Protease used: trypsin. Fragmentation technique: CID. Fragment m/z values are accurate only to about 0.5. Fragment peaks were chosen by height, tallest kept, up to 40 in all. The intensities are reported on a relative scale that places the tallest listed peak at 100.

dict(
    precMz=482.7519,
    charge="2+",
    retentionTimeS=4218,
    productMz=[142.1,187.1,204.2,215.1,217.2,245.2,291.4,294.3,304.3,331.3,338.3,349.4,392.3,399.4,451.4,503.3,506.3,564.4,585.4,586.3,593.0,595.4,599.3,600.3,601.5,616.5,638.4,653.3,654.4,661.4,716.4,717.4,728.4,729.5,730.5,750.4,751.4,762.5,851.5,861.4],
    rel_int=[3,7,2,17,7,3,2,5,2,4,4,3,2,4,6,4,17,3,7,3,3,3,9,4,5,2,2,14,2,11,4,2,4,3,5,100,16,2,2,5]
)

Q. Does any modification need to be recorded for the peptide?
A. Negative.

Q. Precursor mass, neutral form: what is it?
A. 963.489 Da, from (m/z − 1.00728) × 2.

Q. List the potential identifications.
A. ITPFNGMGK [99%]

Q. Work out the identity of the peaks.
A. y2 = 204.2, y4 = 392.3, y5 = 506.3, y6 = 653.3, y7 = 750.4, b2 = 215.1, b3-H2O = 294.3, y6 isotope = 654.4, y7 isotope = 751.4

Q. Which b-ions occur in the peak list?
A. b2.